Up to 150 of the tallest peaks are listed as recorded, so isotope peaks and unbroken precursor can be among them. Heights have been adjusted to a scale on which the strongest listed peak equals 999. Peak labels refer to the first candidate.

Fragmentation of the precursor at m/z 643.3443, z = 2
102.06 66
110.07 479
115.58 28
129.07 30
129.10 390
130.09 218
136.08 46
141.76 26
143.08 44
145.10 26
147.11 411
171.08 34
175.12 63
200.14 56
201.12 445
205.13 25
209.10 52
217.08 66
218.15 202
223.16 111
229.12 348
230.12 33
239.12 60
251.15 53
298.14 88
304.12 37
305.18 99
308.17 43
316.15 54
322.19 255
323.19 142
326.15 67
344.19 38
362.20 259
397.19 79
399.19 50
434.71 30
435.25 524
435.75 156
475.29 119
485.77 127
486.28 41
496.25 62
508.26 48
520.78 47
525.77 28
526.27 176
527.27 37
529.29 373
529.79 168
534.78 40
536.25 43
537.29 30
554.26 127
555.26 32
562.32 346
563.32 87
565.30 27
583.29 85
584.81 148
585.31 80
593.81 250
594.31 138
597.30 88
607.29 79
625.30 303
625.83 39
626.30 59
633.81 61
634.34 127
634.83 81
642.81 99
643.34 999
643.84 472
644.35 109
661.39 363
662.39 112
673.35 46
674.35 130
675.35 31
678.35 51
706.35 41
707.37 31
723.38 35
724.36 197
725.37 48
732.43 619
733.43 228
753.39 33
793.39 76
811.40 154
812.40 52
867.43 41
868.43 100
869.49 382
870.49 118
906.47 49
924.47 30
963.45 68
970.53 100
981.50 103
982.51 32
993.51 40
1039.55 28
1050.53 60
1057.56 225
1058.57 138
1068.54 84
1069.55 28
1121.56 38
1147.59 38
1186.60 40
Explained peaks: 147.11 -> y1 +K, 218.15 -> y2 +A, 305.18 -> y3 +S, 362.20 -> y4 +G, 475.29 -> y5 +I, 562.32 -> y6 +S, 661.39 -> y7 +V, 732.43 -> y8 +A, 869.49 -> y9 +H, 435.25 -> y9++, 970.53 -> y10 +T, 485.77 -> y10++, 1057.56 -> y11 +S, 529.29 -> y11++, 1186.60 -> y12 +E, 593.81 -> y12++, 229.12 -> b2 +VE, 316.15 -> b3 +S, 554.26 -> b5 +TH, 625.30 -> b6 +A, 724.36 -> b7 +V, 811.40 -> b8 +S, 981.50 -> b10 +IG, 1068.54 -> b11 +S, 129.10 -> y1-H2O, 130.09 -> y1-NH3, 200.14 -> y2-H2O, 344.19 -> y4-H2O, 322.19 -> y7-H2O++, 1039.55 -> y11-H2O, 584.81 -> y12-H2O++, 298.14 -> b3-H2O, 399.19 -> b4-H2O, 536.25 -> b5-H2O, 607.29 -> b6-H2O, 706.35 -> b7-H2O, 793.39 -> b8-H2O, 906.47 -> b9-H2O, 1050.53 -> b11-H2O, 525.77 -> b11-H2O++, 1121.56 -> b12-H2O, 201.12 -> a2, 597.30 -> a6, 634.34 -> parent-H2O++, 643.34 -> parent++, 209.10 -> internal HA, 217.08 -> internal ES, 239.12 -> internal TH, 308.17 -> internal HAV, 326.15 -> internal STH, 397.19 -> internal STHA, 102.06 -> E immonium, 110.07 -> H immonium, 230.12 -> b2 iso1, 435.75 -> y9++ iso1, 486.28 -> y10++ iso1, 529.79 -> y11++ iso1, 563.32 -> y6 iso1, 585.31 -> y12-H2O++ iso1, 594.31 -> y12++ iso1, 626.30 -> b6 iso1, 634.83 -> parent-H2O++ iso1, 643.84 -> parent++ iso1, 644.35 -> parent++ iso2, 662.39 -> y7 iso1, 725.37 -> b7 iso1, 733.43 -> y8 iso1, 812.40 -> b8 iso1, 870.49 -> y9 iso1, 982.51 -> b10 iso1, 1058.57 -> y11 iso1, 1069.55 -> b11 iso1
Call: VESTHAVSIGSAK - secure, 99%
Calculated mass: 1284.6674 Da
Mass error: +5.2 ppm
Intensity explained: 85%
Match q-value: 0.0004
From protein: Probable electron transfer flavoprotein subunit beta (CIR1, P42940)
Species: Saccharomyces cerevisiae
Neutral mass: 1284.674 Da
Cleavage: one end was not made by the enzyme
Order not fixed by the main ion series: none

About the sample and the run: This one is from Saccharomyces cerevisiae. Sample conditions: material: mitochondria; genotype: wild type; method: Orbitrap Exploris 480, DDA positive mode. Proteins were proteolysed with trypsin. Fragmentation method: HCD.